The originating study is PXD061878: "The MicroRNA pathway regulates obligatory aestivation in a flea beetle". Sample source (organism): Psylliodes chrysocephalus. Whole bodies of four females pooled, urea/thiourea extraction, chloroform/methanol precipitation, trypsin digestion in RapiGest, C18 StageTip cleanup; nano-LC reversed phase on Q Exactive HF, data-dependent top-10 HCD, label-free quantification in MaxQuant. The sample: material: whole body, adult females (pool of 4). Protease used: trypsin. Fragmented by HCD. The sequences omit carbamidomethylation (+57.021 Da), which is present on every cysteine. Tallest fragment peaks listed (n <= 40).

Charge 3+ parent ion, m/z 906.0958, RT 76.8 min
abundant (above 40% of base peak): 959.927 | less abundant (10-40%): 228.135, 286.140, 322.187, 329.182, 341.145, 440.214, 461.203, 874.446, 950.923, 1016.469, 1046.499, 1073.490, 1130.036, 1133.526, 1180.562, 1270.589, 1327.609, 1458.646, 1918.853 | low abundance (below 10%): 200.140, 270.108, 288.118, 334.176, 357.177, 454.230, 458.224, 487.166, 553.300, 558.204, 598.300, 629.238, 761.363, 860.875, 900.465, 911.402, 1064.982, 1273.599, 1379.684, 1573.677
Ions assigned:
- 322.187: y2
- 598.300: y4
- 761.363: y5
- 874.446: y6
- 1046.499: y8
- 1133.526: y9
- 1270.589: y10
- 1327.609: y11
- 1458.646: y12
- 1573.677: y13
- 860.875: y14++
- 911.402: y15++
- 1918.853: y16
- 959.927: y16++
- 1016.469: y17++
- 1073.490: y18++
- 1130.036: y19++
- 1180.562: y20++
- 1273.599: y22++
- 286.140: b3
- 357.177: b4
- 458.224: b5
- 950.923: y16-H2O++
- 1064.982: y18-NH3++
- 440.214: b5-H2O
- 553.300: b6-H2O
- 329.182: a4
- 200.140: int(IN-CO)
- 228.135: int(IN)
- 270.108: int(DAT-H2O)
- 288.118: int(DAT)
- 461.203: int(PTFD)
ID: VADATINLPTFDMGHSGDIYFEFR 99%
Modifications: none; Calculated mass: 2715.2639 Da; Protein: Neurexin-4 (PSYICH_LOCUS3388, A0A9P0CL03); Residues: 795-818; Taxon: Psylliodes chrysocephalus; Measured neutral mass: 2715.266 Da; Order not shown by the fragments: V1-A2, G17-D18, F21-E22, F23-R24